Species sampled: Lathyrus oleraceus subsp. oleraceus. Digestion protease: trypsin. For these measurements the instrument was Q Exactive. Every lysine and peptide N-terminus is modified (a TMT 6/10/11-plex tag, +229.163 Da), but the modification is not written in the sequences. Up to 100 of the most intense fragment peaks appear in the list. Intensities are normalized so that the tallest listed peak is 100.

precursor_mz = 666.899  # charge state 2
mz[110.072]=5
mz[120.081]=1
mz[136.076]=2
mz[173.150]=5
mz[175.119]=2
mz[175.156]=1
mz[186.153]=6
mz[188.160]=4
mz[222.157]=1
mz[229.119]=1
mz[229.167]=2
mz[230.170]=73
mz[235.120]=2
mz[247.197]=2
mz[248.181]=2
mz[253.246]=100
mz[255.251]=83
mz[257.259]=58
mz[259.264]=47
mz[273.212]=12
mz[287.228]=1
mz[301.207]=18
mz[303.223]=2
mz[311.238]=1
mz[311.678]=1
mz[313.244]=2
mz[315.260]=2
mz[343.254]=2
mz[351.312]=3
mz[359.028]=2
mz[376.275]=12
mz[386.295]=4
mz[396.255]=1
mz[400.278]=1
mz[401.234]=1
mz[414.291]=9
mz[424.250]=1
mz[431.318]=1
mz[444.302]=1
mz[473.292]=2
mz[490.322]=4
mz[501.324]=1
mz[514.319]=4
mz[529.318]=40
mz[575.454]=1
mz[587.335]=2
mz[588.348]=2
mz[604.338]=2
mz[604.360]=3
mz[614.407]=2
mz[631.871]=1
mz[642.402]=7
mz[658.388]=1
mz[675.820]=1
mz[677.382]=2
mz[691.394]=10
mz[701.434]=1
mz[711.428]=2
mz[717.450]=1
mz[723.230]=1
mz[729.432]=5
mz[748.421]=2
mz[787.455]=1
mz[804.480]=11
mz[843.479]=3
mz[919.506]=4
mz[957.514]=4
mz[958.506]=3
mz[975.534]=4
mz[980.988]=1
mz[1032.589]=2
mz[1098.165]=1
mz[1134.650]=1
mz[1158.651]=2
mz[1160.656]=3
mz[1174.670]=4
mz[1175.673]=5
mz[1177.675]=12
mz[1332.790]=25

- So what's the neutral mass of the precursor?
  1331.783 Da, which is the difference m/z − 1.00728 multiplied by 2.

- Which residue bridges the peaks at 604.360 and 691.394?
  With a residue mass of 87.032, serine (S) matches the gap of 87.034.

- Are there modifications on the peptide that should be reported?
  Negative.

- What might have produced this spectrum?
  {"ALDLSNNK": "very strong"}

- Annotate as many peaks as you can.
  y1	376.28
y2	490.32
y3	604.36
y4	691.39
y5	804.48
y6	919.51
y7	1032.59
b1	301.21
b2	414.29
b3	529.32
b4	642.40
b5	729.43
b6	843.48
b7	957.51
y2-NH3	473.29
y3-NH3	587.34
y5-NH3	787.46
b5-H2O	711.43
a1	273.21
a2	386.30
a3	501.32
a4	614.41
precursor-NH3++	658.39
precursor	1332.79
tag ion	230.17

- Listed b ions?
  b1, b2, b3, b4, b5, b6 and b7.

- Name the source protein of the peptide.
  Leucine-rich repeat-containing N-terminal plant-type domain-containing protein (KIW84_072468, A0A9D4VMD1, Pisum sativum), residues 271 to 278.